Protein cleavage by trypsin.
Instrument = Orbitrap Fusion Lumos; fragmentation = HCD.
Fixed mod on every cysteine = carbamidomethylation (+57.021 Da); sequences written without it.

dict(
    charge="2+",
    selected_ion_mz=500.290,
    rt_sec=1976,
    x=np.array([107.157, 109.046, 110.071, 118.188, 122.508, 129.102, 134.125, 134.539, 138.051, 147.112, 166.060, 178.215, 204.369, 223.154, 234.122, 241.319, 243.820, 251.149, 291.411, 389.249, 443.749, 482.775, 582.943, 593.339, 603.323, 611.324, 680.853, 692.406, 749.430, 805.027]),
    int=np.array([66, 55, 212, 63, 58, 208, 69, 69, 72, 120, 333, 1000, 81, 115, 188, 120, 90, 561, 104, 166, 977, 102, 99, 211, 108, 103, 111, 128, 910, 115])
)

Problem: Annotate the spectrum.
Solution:
ion	m/z
y1	147.112
y2	389.249
y4	593.339
y5	692.406
y6	749.430
y7++	443.749
b2	251.149
b6	611.324
y1-H2O	129.102
a2	223.154
imm H	110.071

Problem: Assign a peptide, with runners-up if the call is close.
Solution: IHGVGFK[+114.0429]K - 0.99

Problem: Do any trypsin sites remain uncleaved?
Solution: Count: 0.

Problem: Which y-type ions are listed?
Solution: y1, y2, y4, y5, y6 and y7.